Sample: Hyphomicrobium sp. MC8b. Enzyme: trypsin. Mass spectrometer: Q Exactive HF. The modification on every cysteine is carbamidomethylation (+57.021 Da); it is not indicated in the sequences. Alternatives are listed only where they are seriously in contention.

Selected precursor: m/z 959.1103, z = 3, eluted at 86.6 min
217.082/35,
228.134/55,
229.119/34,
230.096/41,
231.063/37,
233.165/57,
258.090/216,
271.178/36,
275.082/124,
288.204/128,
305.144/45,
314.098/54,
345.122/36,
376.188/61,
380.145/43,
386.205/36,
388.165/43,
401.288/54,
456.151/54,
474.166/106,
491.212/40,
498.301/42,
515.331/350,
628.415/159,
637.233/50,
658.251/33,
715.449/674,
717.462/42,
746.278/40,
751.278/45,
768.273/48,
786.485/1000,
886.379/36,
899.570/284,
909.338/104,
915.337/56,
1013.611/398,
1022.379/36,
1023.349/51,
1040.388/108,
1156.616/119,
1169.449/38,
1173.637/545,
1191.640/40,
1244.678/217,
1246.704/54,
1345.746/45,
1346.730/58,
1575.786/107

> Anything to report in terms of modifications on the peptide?
No, none to report.

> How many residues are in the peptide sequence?
It contains 25 residues.

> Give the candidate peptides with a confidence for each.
{"ASNPCSEYMFLDDTACNLASLNLLR": "almost certain"}

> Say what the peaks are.
786.485 (y7) | 715.449 (y6) | 1173.637 (y10) | 1013.611 (y9) | 515.331 (y4) | 899.570 (y8) | 1244.678 (y11) | 258.090 (internal-PC) | 628.415 (y5) | 288.204 (y2) | 275.082 (internal-CN) | 1156.616 (y10-17) | 1040.388 (b9) | 1575.786 (y14) | 474.166 (internal-PCSE) | 909.338 (b8) | 376.188 (internal-FLD) | 228.134 (internal-NL) | 401.288 (y3) | 1023.349 (b9-17) | 637.233 (internal-PCSEY) | 768.273 (internal-PCSEYM) | 388.165 (internal-CNL) | 380.145 (internal-SEY) | 498.301 (y4-17) | 230.096 (internal-PC-28) | 746.278 (b7) | 491.212 (internal-FLDD) | 1169.449 (b10-18) | 231.063 (internal-DD) | 271.178 (y2-17) | 1022.379 (b9-18) | 345.122 (internal-PCS) | 386.205 (internal-NLAS) | 217.082 (internal-SE) | 229.119 (internal-LD)

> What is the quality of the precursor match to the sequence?
The m/z should be 959.1068 in theory, so the error is +3.6 ppm.

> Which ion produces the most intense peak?
It is y7 at m/z 786.485: the last 7 residues (ASLNLLR), charge 1+.

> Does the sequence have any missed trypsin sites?
It has none.